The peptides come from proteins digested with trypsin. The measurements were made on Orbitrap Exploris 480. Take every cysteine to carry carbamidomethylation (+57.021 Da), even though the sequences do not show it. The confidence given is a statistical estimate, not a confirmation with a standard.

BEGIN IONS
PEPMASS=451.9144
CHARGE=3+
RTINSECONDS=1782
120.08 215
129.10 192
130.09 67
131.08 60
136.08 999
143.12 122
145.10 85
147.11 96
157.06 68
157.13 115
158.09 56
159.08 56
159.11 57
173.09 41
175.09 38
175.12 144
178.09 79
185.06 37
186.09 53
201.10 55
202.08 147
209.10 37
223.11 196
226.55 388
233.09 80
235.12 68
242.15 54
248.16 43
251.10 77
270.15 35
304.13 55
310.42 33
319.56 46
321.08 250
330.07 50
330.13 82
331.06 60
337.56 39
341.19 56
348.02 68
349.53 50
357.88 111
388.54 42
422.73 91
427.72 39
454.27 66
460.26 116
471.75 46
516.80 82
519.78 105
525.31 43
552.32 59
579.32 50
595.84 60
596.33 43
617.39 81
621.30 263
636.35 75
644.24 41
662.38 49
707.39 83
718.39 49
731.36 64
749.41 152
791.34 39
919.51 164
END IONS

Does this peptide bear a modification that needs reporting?
No.

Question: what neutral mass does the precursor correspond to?
Mass (neutral) 1352.721 Da, computed as (m/z − 1.00728) × 3.

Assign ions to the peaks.
y(1)-18 at 129.10, y(1)-17 at 130.09, Imm-Y at 136.08, y(1) at 147.11, a(2) at 223.11, b(2)-18 at 233.09, int ALG at 242.15, b(2) at 251.10, b(3)-18 at 304.13, y(3) at 341.19, y(4) at 454.27, y(9)^2+ at 460.26, y(10)^2+ at 516.80, y(5) at 525.31, y(11)^2+ at 552.32, y(12)^2+ at 595.84, y(6) at 662.38, y(7) at 749.41, y(9) at 919.51

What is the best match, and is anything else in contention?
YSALGLSHALGHK [0.99]

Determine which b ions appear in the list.
b2.

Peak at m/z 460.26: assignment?
The signal at m/z 460.26 is annotated y(9)^2+: the last 9 residues (GLSHALGHK), charge 2+.

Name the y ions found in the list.
y1, y3, y4, y5, y6, y7, y9, y10, y11 and y12.

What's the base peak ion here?
The annotation at m/z 136.08 is Imm-Y, which stands for the immonium ion of tyrosine.